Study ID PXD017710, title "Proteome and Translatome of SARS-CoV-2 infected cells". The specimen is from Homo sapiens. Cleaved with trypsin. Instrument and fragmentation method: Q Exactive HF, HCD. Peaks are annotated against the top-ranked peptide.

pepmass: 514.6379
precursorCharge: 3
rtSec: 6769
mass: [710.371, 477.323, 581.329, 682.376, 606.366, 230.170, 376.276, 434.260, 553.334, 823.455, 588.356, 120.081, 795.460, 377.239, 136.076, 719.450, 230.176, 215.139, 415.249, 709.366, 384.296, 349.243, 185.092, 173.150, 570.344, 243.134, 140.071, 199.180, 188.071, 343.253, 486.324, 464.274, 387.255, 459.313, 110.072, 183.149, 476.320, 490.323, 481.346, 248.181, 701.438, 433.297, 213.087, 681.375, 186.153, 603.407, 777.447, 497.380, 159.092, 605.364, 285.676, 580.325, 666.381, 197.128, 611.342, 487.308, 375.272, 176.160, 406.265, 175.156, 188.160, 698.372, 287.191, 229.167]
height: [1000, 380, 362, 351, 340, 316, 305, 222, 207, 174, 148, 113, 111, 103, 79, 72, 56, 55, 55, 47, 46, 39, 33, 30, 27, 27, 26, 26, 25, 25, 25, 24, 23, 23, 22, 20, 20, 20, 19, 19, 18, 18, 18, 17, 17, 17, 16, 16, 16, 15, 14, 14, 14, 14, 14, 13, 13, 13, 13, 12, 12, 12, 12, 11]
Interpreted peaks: 376.276 (y1 +K[TMT6plex]); 477.323 (y2 +T); 606.366 (y3 +E); 719.450 (y4 +I); 377.239 (b1 +[TMT6plex]-F); 434.260 (b2 +G); 581.329 (b3 +F); 710.371 (b4 +E); 823.455 (b5 +I); 459.313 (y2-H2O); 588.356 (y3-H2O); 701.438 (y4-H2O); 349.243 (a1); 406.265 (a2); 553.334 (a3); 682.376 (a4); 795.460 (a5); 215.139 (int EI-CO); 243.134 (int EI); 120.081 (Imm-F); 230.170 (intact tag)
Top candidate: [TMT6plex]-FGFEIIETK[TMT6plex]
Confidence: near certain
Formula: C68[13C]8H118N12[15N]2O19 | Matched intensity: 82% | Bonds covered: 8 of 8 | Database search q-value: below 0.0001 | Protein: N-alpha-acetyltransferase 50 (NAA50, Q9GZZ1) | Location: 127-135 | Species: Homo sapiens | Observed mass: 1540.892 Da